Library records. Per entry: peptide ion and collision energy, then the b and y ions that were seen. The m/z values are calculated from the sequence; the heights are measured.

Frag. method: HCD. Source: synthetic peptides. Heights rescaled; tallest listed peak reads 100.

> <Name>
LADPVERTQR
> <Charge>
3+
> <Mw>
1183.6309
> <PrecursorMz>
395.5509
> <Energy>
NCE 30
|m/z|rel. int.|Ion|
|---:|---:|---:|
|175.119|11|y1|
|185.128|5|b2|
|280.667|3|y4^2|
|300.155|1|b3|
|394.722|2|y6^2|
|404.225|3|y3|
|443.249|100|y7^2|
|500.762|13|y8^2|
|536.281|22|y9^2|
//

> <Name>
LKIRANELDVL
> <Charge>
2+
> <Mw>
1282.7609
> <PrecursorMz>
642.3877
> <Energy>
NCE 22
|m/z|rel. int.|Ion|
|---:|---:|---:|
|132.102|2|y1|
|231.170|6|y2|
|242.186|2|b2|
|459.281|1|y4|
|469.793|4|b8^2|
|527.306|41|b9^2|
|576.840|100|b10^2|
|585.846|2|y10^2|
|825.494|2|b7|
|929.505|1|y8|
|938.578|5|b8|
|1042.589|4|y9|
|1053.605|11|b9|
|1152.674|2|b10|
//

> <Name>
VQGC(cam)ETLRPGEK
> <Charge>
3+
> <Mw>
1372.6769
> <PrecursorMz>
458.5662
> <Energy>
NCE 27
|m/z|rel. int.|Ion|
|---:|---:|---:|
|147.113|3|y1|
|228.134|11|b2|
|400.735|3|y7^2|
|430.230|8|y4|
|465.256|4|y8^2|
|545.271|6|y9^2|
|573.782|100|y10^2|
|586.331|4|y5|
|637.812|26|y11^2|
|699.415|3|y6|
|800.462|4|y7|
|929.505|5|y8|
//

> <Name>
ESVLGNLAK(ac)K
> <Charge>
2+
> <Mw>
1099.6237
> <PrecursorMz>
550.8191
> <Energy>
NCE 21
|m/z|rel. int.|Ion|
|---:|---:|---:|
|147.113|16|y1|
|217.082|7|b2|
|316.150|22|b3|
|317.218|8|y2|
|388.255|14|y3|
|393.248|17|y7^2|
|429.234|10|b4|
|442.782|12|y8^2|
|501.340|10|y4|
|615.382|14|y5|
|672.404|100|y6|
|713.383|1|b7|
|785.488|41|y7|
|884.556|9|y8|
|954.525|3|b9|
//

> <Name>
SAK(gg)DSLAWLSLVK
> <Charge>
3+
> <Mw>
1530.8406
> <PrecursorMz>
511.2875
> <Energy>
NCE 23
|m/z|rel. int.|Ion|
|---:|---:|---:|
|147.113|8|y1|
|159.076|8|b2|
|246.181|5|y2|
|280.194|4|y5^2|
|302.140|2|b5^2|
|358.682|16|b6^2|
|359.265|5|y3|
|373.234|47|y6^2|
|394.201|29|b7^2|
|401.214|4|b3|
|408.753|29|y7^2|
|446.297|51|y4|
|465.295|2|y8^2|
|487.241|16|b8^2|
|516.241|4|b4|
|543.783|10|b9^2|
|559.381|80|y5|
|587.299|5|b10^2|
|603.273|11|b5|
|643.841|2|b11^2|
|687.393|27|y11^2|
|693.375|3|b12^2|
|716.357|47|b6|
|722.912|3|y12^2|
|745.461|100|y6|
|787.394|54|b7|
|816.498|59|y7|
|929.582|2|y8|
|973.474|15|b8|
//